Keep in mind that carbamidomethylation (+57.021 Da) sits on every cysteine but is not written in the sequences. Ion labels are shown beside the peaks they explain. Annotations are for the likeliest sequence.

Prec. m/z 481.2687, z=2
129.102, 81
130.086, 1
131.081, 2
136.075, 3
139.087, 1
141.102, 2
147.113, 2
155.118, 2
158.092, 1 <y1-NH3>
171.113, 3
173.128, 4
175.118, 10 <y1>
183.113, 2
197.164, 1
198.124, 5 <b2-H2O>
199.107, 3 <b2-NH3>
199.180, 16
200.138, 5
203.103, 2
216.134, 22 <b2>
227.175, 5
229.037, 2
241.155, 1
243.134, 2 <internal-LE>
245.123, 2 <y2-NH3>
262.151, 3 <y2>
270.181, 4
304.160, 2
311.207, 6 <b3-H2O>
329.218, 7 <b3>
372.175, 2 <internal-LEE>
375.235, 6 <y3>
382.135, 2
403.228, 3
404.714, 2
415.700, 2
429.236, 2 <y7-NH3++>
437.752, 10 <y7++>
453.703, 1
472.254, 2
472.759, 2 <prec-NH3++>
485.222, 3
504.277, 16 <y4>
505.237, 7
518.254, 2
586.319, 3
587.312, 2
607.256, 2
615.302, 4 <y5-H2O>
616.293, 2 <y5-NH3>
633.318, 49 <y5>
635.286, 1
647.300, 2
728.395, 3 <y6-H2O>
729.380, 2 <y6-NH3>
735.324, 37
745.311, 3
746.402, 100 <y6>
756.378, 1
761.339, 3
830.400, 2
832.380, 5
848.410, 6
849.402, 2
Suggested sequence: SKLEELSR
Probability: 99%
Molecular formula: C40H72N12O15; Calculated mass: 960.5240 Da; Error: -1.2 ppm; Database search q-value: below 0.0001; Observed mass: 960.523 Da; Order not fixed by the main ion series: none
Likely co-fragmented peptide: NIDEHANEDVER (3+), giving y2 304.160, y3 403.228, y4 518.254, y5 647.300, y6 761.339, y7 832.380

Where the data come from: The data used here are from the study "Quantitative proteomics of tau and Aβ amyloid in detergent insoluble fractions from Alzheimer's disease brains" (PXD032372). The sample was obtained from Homo sapiens. Sample conditions: material: frontal cortex; clinical group: Alzheimer's disease. Proteolysis: trypsin. For these measurements the instrument was Orbitrap Eclipse and fragmentation was done by HCD.